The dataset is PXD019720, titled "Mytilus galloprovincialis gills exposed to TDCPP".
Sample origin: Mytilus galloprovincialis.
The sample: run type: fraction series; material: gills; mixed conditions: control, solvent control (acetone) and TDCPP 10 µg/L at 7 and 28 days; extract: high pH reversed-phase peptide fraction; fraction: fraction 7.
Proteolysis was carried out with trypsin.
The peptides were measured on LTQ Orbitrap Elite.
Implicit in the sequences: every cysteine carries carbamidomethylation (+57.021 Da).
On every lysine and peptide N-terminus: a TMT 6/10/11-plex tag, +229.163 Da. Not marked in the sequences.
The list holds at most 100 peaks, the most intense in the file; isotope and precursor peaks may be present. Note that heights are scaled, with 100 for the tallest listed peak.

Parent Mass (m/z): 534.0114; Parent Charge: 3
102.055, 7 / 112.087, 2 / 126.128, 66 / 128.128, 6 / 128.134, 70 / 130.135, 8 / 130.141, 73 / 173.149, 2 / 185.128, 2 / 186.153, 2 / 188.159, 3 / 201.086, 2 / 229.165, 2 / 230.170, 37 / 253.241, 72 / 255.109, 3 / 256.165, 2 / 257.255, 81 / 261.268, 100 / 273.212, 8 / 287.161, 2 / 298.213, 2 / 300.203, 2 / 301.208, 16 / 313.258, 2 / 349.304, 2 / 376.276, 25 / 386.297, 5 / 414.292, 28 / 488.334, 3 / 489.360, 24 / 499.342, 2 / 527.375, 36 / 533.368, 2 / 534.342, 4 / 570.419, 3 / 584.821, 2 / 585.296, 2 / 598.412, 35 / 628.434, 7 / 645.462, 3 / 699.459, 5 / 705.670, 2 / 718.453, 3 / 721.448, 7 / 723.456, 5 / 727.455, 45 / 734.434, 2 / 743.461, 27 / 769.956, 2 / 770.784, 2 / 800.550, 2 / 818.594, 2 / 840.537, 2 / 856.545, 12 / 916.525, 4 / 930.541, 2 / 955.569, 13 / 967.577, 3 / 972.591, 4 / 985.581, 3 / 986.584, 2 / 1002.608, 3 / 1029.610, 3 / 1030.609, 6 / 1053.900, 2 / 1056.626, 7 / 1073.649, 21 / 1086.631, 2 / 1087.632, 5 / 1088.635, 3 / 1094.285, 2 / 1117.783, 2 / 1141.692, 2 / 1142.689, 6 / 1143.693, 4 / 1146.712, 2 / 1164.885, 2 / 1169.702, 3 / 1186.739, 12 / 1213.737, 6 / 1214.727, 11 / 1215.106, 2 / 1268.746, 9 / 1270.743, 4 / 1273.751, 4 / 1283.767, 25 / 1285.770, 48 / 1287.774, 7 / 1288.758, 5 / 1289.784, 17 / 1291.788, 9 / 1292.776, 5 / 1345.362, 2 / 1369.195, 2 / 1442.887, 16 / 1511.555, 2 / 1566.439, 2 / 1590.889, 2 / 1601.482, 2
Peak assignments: 376.276 y1 +K | 489.360 y2 +L | 645.462 y3 +R | 1002.608 y6 +EID | 1073.649 y7 +A | 1186.739 y8 +L | 301.208 b1 +A | 414.292 b2 +L | 527.375 b3 +L | 598.412 b4 +A | 727.455 b5 +E | 840.537 b6 +I | 955.569 b7 +D | 628.434 y3-NH3 | 743.461 y4-NH3 | 856.545 y5-NH3 | 985.581 y6-NH3 | 1056.626 y7-NH3 | 1169.702 y8-NH3 | 273.212 a1 | 386.297 a2 | 570.419 a4 | 699.459 a5 | 298.213 internal LLA | 102.055 E immonium | 112.087 R-NH3 immonium | 230.170 intact tag | 126.128 reporter ion | 128.128 reporter ion | 128.134 reporter ion | 130.135 reporter ion | 130.141 reporter ion | 986.584 y6-NH3 iso1
Peptide matches:
* ALLAEIDRLK | near certain, 99%
Mods: only the fixed ones | Chemical formula: C67[13C]8H132N16[15N]2O19 | Calculated mass: 1599.0125 Da | Mass error: -0.1 ppm | Intensity explained: 52% | Bonds covered: 9 of 9 | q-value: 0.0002 | Organism: Mytilus galloprovincialis | Observed mass: 1599.012 Da